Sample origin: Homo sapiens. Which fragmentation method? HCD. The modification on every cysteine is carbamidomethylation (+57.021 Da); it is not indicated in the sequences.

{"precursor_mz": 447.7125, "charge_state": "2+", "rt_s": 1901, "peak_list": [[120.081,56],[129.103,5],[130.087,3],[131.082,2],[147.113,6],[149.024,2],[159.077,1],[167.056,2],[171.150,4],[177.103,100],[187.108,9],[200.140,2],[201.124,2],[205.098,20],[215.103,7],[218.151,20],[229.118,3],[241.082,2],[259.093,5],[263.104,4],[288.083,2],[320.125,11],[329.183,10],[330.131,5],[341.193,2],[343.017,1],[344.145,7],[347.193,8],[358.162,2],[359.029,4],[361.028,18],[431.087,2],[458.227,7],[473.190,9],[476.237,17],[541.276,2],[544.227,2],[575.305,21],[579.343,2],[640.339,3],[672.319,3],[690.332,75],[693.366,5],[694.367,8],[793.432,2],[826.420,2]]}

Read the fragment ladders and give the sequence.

The precursor, m/z 447.7125 with charge state 2+, has neutral mass 893.410 Da.

Take water plus a proton (19.018) as the start and read the y series from the C-terminus:
y1 147.113: +128.095 = K
y2 218.151: +71.038 = A
y3 347.193: +129.042 = E
y4 476.237: +129.044 = E
y5 575.305: +99.068 = V
y6 690.332: +115.027 = D
Whole peptide (MH+) minus the last y ion: 204.09 = a gap that fits F + G (order open)

Beginning at a proton (1.007), read the b ions from the N-terminus:
b2 205.098: +204.091 = a gap that fits F + G (order open)
b3 320.125: +115.027 = D

Reading, N- to C-terminus: [gap 204.091]DVEEAK (unresolved stretches are given as masses).

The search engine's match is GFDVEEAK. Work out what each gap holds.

The gap of 204.091 is GF, calculated 204.090.
The peptide's calculated mass is 893.413 Da.

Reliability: 90%
Annotation: y1 at 147.113, y2 at 218.151, y3 at 347.193, y4 at 476.237, y5 at 575.305, y6 at 690.332, b2 at 205.098, b3 at 320.125, y1-18 at 129.103, y1-17 at 130.087, y2-18 at 200.140, y2-17 at 201.124, y3-18 at 329.183, y4-18 at 458.227, y6-18 at 672.319, a2 at 177.103, int. DV-28 at 187.108, int. DV at 215.103, int. VE at 229.118, int. EE-18 at 241.082, int. EE at 259.093, int. FD at 263.104, int. EEA at 330.131, int. DVE at 344.145, int. VEE at 358.162, int. DVEE at 473.190, immonium F at 120.081